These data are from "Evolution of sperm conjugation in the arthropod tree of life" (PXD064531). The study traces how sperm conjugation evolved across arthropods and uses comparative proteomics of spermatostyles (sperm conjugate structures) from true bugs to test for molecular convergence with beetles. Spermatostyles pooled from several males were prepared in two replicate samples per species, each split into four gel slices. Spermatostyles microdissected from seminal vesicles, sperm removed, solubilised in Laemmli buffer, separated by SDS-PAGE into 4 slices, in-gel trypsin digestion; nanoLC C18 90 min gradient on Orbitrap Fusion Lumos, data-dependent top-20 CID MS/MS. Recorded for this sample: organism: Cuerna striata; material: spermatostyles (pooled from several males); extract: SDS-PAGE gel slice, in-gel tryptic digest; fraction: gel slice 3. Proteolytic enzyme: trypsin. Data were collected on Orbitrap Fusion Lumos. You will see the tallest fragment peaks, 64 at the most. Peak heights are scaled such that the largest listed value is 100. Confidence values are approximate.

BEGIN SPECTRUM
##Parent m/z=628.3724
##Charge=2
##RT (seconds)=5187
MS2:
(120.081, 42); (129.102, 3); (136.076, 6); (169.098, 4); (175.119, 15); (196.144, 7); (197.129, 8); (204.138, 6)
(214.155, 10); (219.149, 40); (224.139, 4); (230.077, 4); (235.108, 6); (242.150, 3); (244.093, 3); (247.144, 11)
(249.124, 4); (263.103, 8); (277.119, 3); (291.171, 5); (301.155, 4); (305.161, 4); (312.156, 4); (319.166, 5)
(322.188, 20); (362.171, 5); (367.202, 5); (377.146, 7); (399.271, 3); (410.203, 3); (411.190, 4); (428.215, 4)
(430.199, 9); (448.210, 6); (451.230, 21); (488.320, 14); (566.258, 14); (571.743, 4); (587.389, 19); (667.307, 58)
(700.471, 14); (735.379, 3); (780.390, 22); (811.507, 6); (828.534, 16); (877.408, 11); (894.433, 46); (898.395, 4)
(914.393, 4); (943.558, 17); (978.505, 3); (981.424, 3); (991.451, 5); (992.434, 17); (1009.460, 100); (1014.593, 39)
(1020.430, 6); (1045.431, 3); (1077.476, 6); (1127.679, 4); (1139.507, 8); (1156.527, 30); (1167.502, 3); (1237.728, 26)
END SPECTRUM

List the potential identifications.
QLADQLVTVLR
Reliability: almost certain, 99%
Not ruled out: n/a

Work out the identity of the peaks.
  175.119 y1
  214.155 a2
  224.139 b2-H2O
  242.150 b2
  410.203 b4-H2O
  411.190 b4-NH3
  428.215 b4
  488.320 y4
  587.389 y5
  700.471 y6
  811.507 y7-NH3
  828.534 y7
  943.558 y8
  1014.593 y9
  1127.679 y10
Probable co-eluting peptide: VFDNLTDEFR (2+, m/z 628.30): b2 247.144, y2 322.188, b3 362.171, y3 451.230, y4 566.258, y5 667.307, y6 780.390, y7 894.433, y8 1009.460, y9 1156.527